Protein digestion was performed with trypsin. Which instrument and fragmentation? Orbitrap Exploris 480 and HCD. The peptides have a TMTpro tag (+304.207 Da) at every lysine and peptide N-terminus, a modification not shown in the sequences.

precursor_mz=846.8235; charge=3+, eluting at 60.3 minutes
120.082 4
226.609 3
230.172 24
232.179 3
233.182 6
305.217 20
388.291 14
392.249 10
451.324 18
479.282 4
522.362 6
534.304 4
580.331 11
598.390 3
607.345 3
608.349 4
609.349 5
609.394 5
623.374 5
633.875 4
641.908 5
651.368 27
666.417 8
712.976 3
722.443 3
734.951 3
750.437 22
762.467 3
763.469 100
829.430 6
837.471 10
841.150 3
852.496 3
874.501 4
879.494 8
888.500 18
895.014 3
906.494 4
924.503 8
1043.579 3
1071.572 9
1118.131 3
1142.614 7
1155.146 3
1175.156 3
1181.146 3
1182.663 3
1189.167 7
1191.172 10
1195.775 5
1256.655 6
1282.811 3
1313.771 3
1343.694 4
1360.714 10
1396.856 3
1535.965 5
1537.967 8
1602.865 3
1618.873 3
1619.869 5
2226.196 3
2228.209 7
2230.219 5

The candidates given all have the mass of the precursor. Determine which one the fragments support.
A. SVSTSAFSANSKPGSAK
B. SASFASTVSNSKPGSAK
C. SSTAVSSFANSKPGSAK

The peptide is SSTAVSSFANSKPGSAK (C). A count of matched b and y ions gives 17 for A, 15 for B and 23 for C.

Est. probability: 99%
What each peak is:
immonium F	120.082
whole tag	305.217
b1	392.249
y1	451.324
b2	479.282
y2	522.362
b3	580.331
y6^2	598.390
y3	609.394
a4	623.374
y7^2	641.908
b4	651.368
y4	666.417
a5	722.443
b5	750.437
y5	763.469
b6	837.471
p-NH3^3	841.150
b12-H2O^2	879.494
b12^2	888.500
y12^2	895.014
b7-H2O	906.494
b7	924.503
a8	1043.579
b8	1071.572
b9	1142.614
y6	1195.775
b10	1256.655
y7	1282.811
b11	1343.694
y8	1396.856